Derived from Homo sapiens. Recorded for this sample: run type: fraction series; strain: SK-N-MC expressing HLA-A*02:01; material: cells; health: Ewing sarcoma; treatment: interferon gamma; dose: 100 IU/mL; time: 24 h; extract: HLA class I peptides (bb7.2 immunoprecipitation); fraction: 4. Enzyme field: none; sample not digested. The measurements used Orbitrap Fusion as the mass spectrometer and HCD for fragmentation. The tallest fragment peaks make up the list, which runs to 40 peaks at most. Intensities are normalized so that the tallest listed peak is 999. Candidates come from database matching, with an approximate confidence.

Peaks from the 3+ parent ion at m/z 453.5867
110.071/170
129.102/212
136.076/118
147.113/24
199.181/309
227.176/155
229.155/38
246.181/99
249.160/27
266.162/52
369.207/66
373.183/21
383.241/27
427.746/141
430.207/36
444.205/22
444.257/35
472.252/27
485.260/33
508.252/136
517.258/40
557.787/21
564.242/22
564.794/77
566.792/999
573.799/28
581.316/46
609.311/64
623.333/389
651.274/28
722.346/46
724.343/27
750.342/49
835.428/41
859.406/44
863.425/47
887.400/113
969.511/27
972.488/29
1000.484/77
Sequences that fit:
1. ILYDERSVHKV [0.99]
Chemical formula: C61H99N17O18; Explained intensity: 67%; Backbone bonds with an ion: 6 of 10; From protein: Proteasome subunit alpha type-2 (PSMA2, P25787)
Fragment assignments: 246.181 = y2; 383.241 = y3; 427.746 = y7^2+; 969.511 = y8; 485.260 = y8^2+; 566.792 = y9^2+; 623.333 = y10^2+; 227.176 = b2; 229.155 = y2-NH3; 557.787 = y9-H2O^2+; 199.181 = a2; 266.162 = HK internal; 373.183 = ERS internal; 472.252 = ERSV internal; 564.242 = YDER internal; 110.071 = immonium H; 136.076 = immonium Y